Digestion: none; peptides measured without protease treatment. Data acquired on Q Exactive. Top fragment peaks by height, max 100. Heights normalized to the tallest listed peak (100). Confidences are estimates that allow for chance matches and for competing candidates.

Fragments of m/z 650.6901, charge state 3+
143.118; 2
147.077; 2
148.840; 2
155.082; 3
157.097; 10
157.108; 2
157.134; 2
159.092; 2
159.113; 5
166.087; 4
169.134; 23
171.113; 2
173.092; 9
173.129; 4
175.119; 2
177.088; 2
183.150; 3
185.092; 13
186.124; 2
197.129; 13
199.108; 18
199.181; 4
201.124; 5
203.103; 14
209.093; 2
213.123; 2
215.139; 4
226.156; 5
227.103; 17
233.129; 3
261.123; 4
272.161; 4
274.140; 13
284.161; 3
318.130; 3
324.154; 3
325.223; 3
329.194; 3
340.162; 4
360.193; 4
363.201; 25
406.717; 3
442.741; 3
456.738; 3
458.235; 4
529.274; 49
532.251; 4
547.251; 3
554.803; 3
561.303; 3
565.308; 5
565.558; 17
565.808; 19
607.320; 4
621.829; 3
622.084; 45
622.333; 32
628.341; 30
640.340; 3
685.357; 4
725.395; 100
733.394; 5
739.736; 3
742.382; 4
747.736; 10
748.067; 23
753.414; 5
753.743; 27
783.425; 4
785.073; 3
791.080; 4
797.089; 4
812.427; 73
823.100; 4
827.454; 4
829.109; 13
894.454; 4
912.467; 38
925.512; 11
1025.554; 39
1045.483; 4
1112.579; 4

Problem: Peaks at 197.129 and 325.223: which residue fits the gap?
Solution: It works out to 128.094, which fits lysine (K) (residue mass 128.095).

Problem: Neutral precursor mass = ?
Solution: 1949.048 Da, obtained as 3 × (m/z − 1.00728).

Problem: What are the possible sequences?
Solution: VPKIEDTEIISPVAERPG
Confidence: 0.99

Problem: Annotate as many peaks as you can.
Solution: y2 +PG (173.092), y3 +R (329.194), y4 +E (458.235), y5 +A (529.274), y6 +V (628.341), y7 +P (725.395), y7++ (363.201), y8 +S (812.427), y8++ (406.717), y9 +I (925.512), b2 +VP (197.129), b3 +K (325.223), b7 (783.425), b8 +E (912.467), b8++ (456.738), b9 +I (1025.554), y2-H2O (155.082), b8-H2O (894.454), a2 (169.134), int(VA-CO) (143.118), int(SP-CO) (157.097), int(VA) (171.113), int(IS-CO) (173.129), int(SP) (185.092), int(IS) (201.124), int(PK) (226.156), int(SPV) (284.161)

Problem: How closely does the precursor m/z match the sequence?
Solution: A theoretical m/z of 650.6896 puts the error at +0.8 ppm.

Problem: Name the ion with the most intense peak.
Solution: Ion y7 is the peak at m/z 725.395: the last 7 residues (PVAERPG), charge 1+.

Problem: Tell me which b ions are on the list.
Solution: b2, b3, b7, b8 and b9.